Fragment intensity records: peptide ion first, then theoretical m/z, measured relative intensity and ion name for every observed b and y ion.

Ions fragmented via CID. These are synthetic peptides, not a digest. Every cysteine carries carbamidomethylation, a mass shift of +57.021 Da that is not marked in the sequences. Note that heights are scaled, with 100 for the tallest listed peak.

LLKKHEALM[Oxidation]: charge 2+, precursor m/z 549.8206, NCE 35
166.053,25 (y_1)
227.175,6 (b_2)
279.137,15 (y_2)
350.174,7 (y_3)
355.270,8 (b_3)
375.237,3 (b_6^2)
410.756,7 (b_7^2)
436.737,61 (y_7^2)
467.298,100 (b_8^2)
479.217,6 (y_4)
483.365,33 (b_4)
493.279,28 (y_8^2)
616.276,42 (y_5)
620.424,4 (b_5)
744.371,29 (y_6)
749.467,17 (b_6)
820.504,18 (b_7)
872.466,26 (y_7)
933.588,46 (b_8)

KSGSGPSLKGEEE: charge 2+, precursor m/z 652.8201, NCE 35
216.134,4 (b_2)
273.156,2 (b_3)
277.103,8 (y_2)
301.151,1 (b_7^2)
352.677,4 (y_6^2)
360.188,6 (b_4)
396.193,2 (y_7^2)
406.146,7 (y_3)
417.209,7 (b_5)
421.740,6 (b_9^2)
444.719,9 (y_8^2)
450.251,3 (b_10^2)
463.167,11 (y_4)
473.230,4 (y_9^2)
514.772,36 (b_11^2)
516.746,3 (y_10^2)
545.257,44 (y_11^2)
579.293,100 (b_12^2)
588.773,33 (y_12^2)
591.262,54 (y_5)
601.294,19 (b_7)
704.346,10 (y_6)
714.378,48 (b_8)
791.378,4 (y_7)
842.473,75 (b_9)
888.431,25 (y_8)
899.495,9 (b_10)
945.452,22 (y_9)
1028.537,25 (b_11)
1032.484,8 (y_10)
1089.506,36 (y_11)
1157.580,1 (b_12)
1176.538,60 (y_12)

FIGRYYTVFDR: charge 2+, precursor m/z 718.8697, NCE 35
261.160,3 (b_2)
290.146,2 (y_2)
318.181,2 (b_3)
437.214,7 (y_3)
474.282,12 (b_4)
482.232,3 (y_7^2)
500.766,4 (b_8^2)
536.283,6 (y_4)
560.283,4 (y_8^2)
574.300,1 (b_9^2)
588.793,8 (y_9^2)
631.814,2 (b_10^2)
637.346,20 (b_5)
645.336,9 (y_10^2)
800.409,25 (b_6)
901.457,9 (b_7)
963.457,38 (y_7)
1000.525,23 (b_8)
1119.558,3 (y_8)
1147.594,12 (b_9)
1262.620,100 (b_10)

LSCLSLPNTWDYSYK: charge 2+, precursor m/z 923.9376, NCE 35
361.154,2 (b_3)
397.208,2 (y_3)
474.238,2 (b_4)
560.271,3 (y_4)
561.270,2 (b_5)
674.354,12 (b_6)
675.298,5 (y_5)
823.880,6 (y_13^2)
861.378,4 (y_6)
867.396,2 (y_14^2)
962.425,2 (y_7)
1076.468,2 (y_8)
1172.577,3 (b_10)
1173.521,100 (y_9)
1286.605,14 (y_10)
1287.604,5 (b_11)
1373.637,17 (y_11)
1450.667,2 (b_12)
1486.721,3 (y_12)

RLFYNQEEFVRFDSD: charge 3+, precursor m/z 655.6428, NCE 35
221.077,10 (y_2)
270.192,3 (b_2)
336.104,5 (y_3)
347.687,7 (b_5^2)
369.674,1 (y_6^2)
411.716,12 (b_6^2)
417.261,5 (b_3)
443.209,10 (y_7^2)
476.238,23 (b_7^2)
483.172,23 (y_4)
507.730,14 (y_8^2)
540.759,38 (b_8^2)
572.251,8 (y_9^2)
580.324,30 (b_4)
614.293,55 (b_9^2)
636.281,64 (y_10^2)
639.273,60 (y_5)
663.828,12 (b_10^2)
693.302,3 (y_11^2)
694.367,10 (b_5)
738.342,25 (y_6)
741.878,100 (b_11^2)
774.834,7 (y_12^2)
815.412,30 (b_12^2)
822.426,10 (b_6)
848.368,3 (y_13^2)
872.926,90 (b_13^2)
885.410,16 (y_7)
904.910,4 (y_14^2)
916.442,69 (b_14^2)
951.468,14 (b_7)
1014.453,12 (y_8)
1080.511,25 (b_8)
1143.495,1 (y_9)
1227.579,1 (b_9)

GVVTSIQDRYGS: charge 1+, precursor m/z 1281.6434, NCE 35
444.245,1 (b_5)
482.236,100 (y_4)
557.329,6 (b_6)
597.263,7 (y_5)
685.388,7 (b_7)
725.321,4 (y_6)
800.415,5 (b_8)
838.405,9 (y_7)
925.437,3 (y_8)
956.516,24 (b_9)
1026.485,5 (y_9)
1119.579,2 (b_10)
1125.553,5 (y_10)
1176.601,12 (b_11)

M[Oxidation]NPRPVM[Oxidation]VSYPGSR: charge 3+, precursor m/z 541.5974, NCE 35
208.616,4 (y_4^2)
262.151,9 (y_2)
319.172,2 (y_3)
356.184,1 (b_6^2)
383.198,3 (y_7^2)
416.225,28 (y_4)
429.702,21 (b_7^2)
456.716,3 (y_8^2)
479.236,13 (b_8^2)
506.250,3 (y_9^2)
515.240,11 (b_4)
522.752,8 (b_9^2)
554.776,2 (y_10^2)
579.289,12 (y_5)
604.284,4 (b_10^2)
632.827,5 (y_11^2)
666.321,11 (y_6)
681.321,100 (b_12^2)
711.361,3 (b_6)
724.837,1 (b_13^2)
738.375,7 (y_13^2)
765.389,9 (y_7)
858.396,2 (b_7)

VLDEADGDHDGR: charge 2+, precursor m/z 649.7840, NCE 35
213.160,5 (b_2)
232.140,34 (y_2)
328.187,14 (b_3)
347.167,9 (y_3)
386.154,3 (y_7^2)
421.673,8 (y_8^2)
457.229,7 (b_4)
476.704,1 (b_9^2)
484.226,40 (y_4)
486.194,25 (y_9^2)
528.266,8 (b_5)
534.217,6 (b_10^2)
543.708,100 (y_10^2)
599.253,7 (y_5)
600.250,41 (y_11^2)
643.293,4 (b_6)
656.275,36 (y_6)
771.302,57 (y_7)
815.342,8 (b_8)
842.339,46 (y_8)
952.401,9 (b_9)
971.381,16 (y_9)
1067.428,53 (b_10)
1086.408,51 (y_10)
1124.449,2 (b_11)
1199.492,1 (y_11)